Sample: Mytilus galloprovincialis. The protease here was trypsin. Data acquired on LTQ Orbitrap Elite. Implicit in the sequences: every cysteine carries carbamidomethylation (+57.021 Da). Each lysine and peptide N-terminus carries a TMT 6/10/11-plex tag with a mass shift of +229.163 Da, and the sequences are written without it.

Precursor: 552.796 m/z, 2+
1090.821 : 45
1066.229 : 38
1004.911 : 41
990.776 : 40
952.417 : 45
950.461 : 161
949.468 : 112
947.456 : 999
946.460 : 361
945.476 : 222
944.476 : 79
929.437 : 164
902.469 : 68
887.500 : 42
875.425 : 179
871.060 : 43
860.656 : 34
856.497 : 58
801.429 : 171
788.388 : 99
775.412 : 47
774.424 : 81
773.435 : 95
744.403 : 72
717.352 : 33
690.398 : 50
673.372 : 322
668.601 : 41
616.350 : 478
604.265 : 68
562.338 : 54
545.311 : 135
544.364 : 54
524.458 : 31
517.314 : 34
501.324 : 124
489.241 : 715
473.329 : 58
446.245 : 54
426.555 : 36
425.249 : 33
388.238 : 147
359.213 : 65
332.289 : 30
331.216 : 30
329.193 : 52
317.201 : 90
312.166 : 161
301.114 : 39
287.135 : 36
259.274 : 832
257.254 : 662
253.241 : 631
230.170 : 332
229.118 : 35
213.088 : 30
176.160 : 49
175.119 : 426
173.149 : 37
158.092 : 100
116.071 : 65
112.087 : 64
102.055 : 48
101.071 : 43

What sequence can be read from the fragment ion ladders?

With a charge of 2+, the precursor at m/z 552.796 amounts to 1103.577 Da as a neutral molecule.

y ladder, read from the C-terminal end, beginning with water plus a proton (19.018):
y1 175.119: +156.101 = R
y ion 489.241: +314.122 = a gap that fits Q + W (order open)
y ion 604.265: +115.024 = D
y ion 717.352: +113.087 = L/I
y ion 788.388: +71.036 = A
From the end of the y ladder to the whole peptide (MH+): 316.20 = S with the terminal +229.16

Stepping through the b ions from the N-terminus, beginning from a proton (1.007):
b1 317.201: +316.194 = S with the terminal +229.16
b2 388.238: +71.037 = A
b3 501.324: +113.086 = L/I
b4 616.350: +115.026 = D
b5 673.372: +57.022 = G
b6 801.429: +128.057 = Q
Remaining mass between the last b ion and MH+ - H2O: 285.15 = a gap that fits E + R, or V + W (order open)

Between the cleavages of b 801.429 and y 175.119, by the precursor mass: 129.04 = E

Result: SALDGQER, 1103.577 Da (calculated). Telling L from I takes more than these masses.

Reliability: very high, 99%
Assigned peaks:
  489.241 y_4+
  616.350 b_4+
  175.119 y_1+
  230.170 tag ion
  673.372 b_5+
  801.429 b_6+
  388.238 b_2+
  501.324 b_3+
  158.092 y_1-NH3+
  788.388 y_7+
  773.435 a_6+
  317.201 b_1+
  604.265 y_5+
  112.087 imm. R-NH3
  473.329 a_3+
  102.055 imm. E
  101.071 imm. Q
  301.114 int DGQ
  287.135 y_2-NH3+
  717.352 y_6+